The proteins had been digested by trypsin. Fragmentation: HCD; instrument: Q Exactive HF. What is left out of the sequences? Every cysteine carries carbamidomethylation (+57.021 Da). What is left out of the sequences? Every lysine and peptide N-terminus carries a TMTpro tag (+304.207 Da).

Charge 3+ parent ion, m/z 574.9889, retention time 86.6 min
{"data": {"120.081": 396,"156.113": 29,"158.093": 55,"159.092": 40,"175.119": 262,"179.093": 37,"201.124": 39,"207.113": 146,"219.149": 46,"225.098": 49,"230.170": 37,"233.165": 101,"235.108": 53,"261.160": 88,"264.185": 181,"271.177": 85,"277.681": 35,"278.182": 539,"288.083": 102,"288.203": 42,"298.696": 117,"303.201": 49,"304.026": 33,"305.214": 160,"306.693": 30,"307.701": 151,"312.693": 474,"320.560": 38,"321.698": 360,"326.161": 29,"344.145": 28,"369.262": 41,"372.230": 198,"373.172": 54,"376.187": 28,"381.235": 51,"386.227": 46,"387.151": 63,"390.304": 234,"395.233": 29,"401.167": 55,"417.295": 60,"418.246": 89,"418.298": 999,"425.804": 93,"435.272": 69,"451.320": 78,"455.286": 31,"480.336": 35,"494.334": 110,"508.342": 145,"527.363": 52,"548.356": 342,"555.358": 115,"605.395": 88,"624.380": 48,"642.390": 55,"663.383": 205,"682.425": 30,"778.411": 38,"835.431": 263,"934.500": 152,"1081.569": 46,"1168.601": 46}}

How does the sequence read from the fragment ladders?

The 3+ precursor at m/z 574.9889 corresponds to a neutral mass of 1721.945 Da.

y series from the C-terminal end, starting value H2O + H+ (19.018):
y1 175.119: +156.101 = R
y2 288.203: +113.084 = L/I
y3 435.272: +147.069 = F
y4 548.356: +113.084 = L/I
y5 663.383: +115.027 = D
y6 778.411: +115.028 = D
y7 835.431: +57.020 = G
y8 934.500: +99.069 = V
y9 1081.569: +147.069 = F
y10 1168.601: +87.032 = S
Delta mass, final y ion to intact peptide (MH+): 554.35 = maybe H + L/I, after taking off the terminal +304.21; order not shown

The b ladder begins at 1.007 (a proton) and is read from the N-terminus:
b1 418.298: +417.291 = L/I with the terminal +304.21
b2 555.358: +137.060 = H
b3 642.390: +87.032 = S

Matched peptide: LHSFVGDDIFLR. Calculated mass: 1721.943 Da. The ladders do not distinguish L from I.

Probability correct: 0.99
What each peak is: 175.119 (y1 +R) | 288.203 (y2 +L) | 435.272 (y3 +F) | 548.356 (y4 +I) | 663.383 (y5 +D) | 778.411 (y6 +D) | 835.431 (y7 +G) | 934.500 (y8 +V) | 1081.569 (y9 +F) | 1168.601 (y10 +S) | 418.298 (b1 +L) | 555.358 (b2 +H) | 278.182 (b2(2+)) | 642.390 (b3 +S) | 321.698 (b3(2+)) | 395.233 (b4(2+) +F) | 158.093 (y1-NH3) | 271.177 (y2-NH3) | 418.246 (y3-NH3) | 624.380 (b3-H2O) | 312.693 (b3-H2O(2+)) | 386.227 (b4-H2O(2+)) | 390.304 (a1) | 527.363 (a2) | 207.113 (SF-CO internal) | 225.098 (HS internal) | 233.165 (IF-CO internal) | 235.108 (SF internal) | 261.160 (IF internal) | 288.083 (GDD internal) | 344.145 (DDI internal) | 376.187 (DIF internal) | 387.151 (VGDD internal) | 401.167 (GDDI internal) | 120.081 (imm(F)) | 305.214 (tag ion)